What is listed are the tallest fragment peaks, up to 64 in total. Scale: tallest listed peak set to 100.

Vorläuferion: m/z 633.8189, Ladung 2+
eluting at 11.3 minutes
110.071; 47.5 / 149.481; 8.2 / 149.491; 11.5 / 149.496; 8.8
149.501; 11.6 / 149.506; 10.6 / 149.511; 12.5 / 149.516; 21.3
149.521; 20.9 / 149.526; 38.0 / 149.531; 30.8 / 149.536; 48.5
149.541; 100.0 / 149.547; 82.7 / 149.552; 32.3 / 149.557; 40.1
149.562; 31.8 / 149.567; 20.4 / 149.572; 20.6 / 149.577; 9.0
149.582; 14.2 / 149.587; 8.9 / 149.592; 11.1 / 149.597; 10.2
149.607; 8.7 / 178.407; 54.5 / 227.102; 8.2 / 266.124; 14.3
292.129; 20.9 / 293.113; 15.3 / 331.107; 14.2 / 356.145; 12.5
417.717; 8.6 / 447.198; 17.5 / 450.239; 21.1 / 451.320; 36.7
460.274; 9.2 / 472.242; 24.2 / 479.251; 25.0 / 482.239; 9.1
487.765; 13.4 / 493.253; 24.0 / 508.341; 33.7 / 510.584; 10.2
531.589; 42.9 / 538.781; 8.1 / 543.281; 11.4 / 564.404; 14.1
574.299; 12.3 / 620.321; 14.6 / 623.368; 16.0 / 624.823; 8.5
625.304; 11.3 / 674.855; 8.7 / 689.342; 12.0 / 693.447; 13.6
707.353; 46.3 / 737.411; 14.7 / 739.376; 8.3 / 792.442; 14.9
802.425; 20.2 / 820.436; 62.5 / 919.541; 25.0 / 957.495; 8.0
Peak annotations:
  447.198 y3 +HQY
  620.321 b3 +(+304.21)-DAE
  707.353 b4 +S
  820.436 b5 +I
  957.495 b6 +H
  479.251 b6^2+
  543.281 b7^2+ +Q
  292.129 y2-H2O
  293.113 y2-NH3
  689.342 b4-H2O
  802.425 b5-H2O
  792.442 a5
  625.304 prec-NH3^2+
  110.071 imm H
Possible sequences:
* (+304.21)-DAESIHQY (prob. 0.98)
Modifications: a TMTpro tag on the N-terminus; Chemical formula: C49[13C]7H84N12[15N]2O19; Theoretical neutral mass: 1265.6213 Da; Bond coverage: 5 of 7; Protein: Puromycin-sensitive aminopeptidase (NPEPPS, P55786); Observed mass: 1265.623 Da; Peptide ends: one end was not made by the enzyme; Residues whose order the peaks leave open: D1-E3

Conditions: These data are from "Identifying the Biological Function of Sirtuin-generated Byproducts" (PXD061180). Origin (species): Homo sapiens. Sample conditions: strain: HCT116; material: cell lysate; extract: soluble fraction after 48-58 °C heat gradient; multiplexed treatments: water control, O-acetyl-ADP-ribose, ADP-ribose, nicotinamide, NAD, AMP (1 mM each). Cleavage enzyme: trypsin. Fragmentation: HCD; instrument: Orbitrap Fusion Lumos.